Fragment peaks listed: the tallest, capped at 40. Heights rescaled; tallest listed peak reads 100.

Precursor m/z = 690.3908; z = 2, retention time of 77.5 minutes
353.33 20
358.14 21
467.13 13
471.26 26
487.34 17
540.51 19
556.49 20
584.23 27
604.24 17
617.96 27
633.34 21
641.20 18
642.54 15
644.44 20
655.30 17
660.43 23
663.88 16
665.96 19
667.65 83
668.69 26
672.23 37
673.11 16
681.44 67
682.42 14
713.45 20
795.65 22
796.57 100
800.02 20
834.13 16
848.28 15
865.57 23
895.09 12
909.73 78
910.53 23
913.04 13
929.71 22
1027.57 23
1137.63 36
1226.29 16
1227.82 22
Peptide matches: {"LEDILESINSIK(+6)": "99%"}
Mods: a heavy SILAC label on K12; Chemical formula: C54[13C]6H104N14O22; Calculated monoisotopic mass: 1378.7651 Da; Error: +1.4 ppm; Bonds covered: 8 of 11; Organism: Mus musculus; Precursor neutral mass: 1378.767 Da
Assigned peaks: 796.57 = y7, 667.65 = y6, 909.73 = y8, 681.44 = precursor-H2O^2, 1137.63 = y10, 584.23 = b5, 471.26 = b4, 668.69 = y6 iso1, 1027.57 = b9, 1227.82 = b11, 358.14 = b3, 556.49 = a5, 713.45 = b6, 353.33 = y3, 467.13 = y4

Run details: Organism: Mus musculus. The study asks which proteins are induced by TGFβ in the mouse pituitary cell line TtT/GF, which has folliculostellate and pericyte-like properties. SILAC was used: vehicle-treated cells in light medium were mixed with heavy-labelled cells treated with TGFβ or with the TGFβ receptor I inhibitor SB431542, in three experiments, with fractionated samples measured twice. Sample conditions: strain: TtT/GF; material: cultured cells; silac mix: vehicle (light) and SB431542 TGFβ receptor I inhibitor (heavy); fraction: fraction 3. The protease here was trypsin. What were the spectra measured on? LTQ Orbitrap. Fragment masses are of low resolution, good to about 0.5 m/z.